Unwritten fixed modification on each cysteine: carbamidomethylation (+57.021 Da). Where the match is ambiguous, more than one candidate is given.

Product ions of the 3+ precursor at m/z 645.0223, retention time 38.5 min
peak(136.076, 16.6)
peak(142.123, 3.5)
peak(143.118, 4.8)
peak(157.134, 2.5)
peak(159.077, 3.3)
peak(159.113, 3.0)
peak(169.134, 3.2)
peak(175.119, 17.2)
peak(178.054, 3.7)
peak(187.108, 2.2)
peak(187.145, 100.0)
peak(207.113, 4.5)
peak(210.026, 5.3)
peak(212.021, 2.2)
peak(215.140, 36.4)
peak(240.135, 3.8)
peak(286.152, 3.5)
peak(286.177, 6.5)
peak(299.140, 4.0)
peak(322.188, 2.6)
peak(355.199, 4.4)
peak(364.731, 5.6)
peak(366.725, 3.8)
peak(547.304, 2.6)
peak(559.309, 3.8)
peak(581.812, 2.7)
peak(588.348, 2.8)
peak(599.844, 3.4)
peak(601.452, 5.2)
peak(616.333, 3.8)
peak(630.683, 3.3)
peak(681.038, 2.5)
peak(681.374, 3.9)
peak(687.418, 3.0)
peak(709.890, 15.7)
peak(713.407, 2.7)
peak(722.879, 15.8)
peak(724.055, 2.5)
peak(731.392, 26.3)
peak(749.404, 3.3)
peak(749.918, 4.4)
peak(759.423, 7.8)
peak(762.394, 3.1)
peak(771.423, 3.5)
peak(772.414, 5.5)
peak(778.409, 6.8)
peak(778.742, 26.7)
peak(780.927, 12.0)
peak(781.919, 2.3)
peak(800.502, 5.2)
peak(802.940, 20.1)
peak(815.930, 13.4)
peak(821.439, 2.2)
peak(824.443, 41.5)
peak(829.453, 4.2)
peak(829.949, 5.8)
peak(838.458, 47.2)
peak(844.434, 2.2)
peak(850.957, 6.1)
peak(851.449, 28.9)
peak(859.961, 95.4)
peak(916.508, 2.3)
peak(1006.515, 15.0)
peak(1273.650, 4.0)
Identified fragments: 159.077 (internal AS), 159.113 (internal SV-CO), 175.119 (y1), 187.108 (internal SV), 187.145 (a2), 215.140 (b2), 286.152 (y2-NH3), 286.177 (b3), 355.199 (b4-H2O), 547.304 (y4), 581.812 (y9++), 722.879 (y12-NH3++), 731.392 (y12++), 762.394 (y6), 772.414 (y13-NH3++), 780.927 (y13++), 824.443 (y14++), 850.957 (y15-H2O++), 851.449 (y15-NH3++), 859.961 (y15++), 916.508 (y16++), 1006.515 (y8), 1273.650 (y11-NH3)
Suggested sequence: TLASVK[Carbamyl]GARPFSQLMQR - 0.90
Share of listed intensity explained: 61%
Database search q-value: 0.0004
Precursor neutral mass: 1932.045 Da
Stretches of unproven order: K6-A8, P10-F11, S12-Q13, L14-Q16

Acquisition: Derived from Candidatus Nitrospira inopinata. Protease used: trypsin. Fragmentation was carried out by HCD, with Q Exactive HF as the instrument.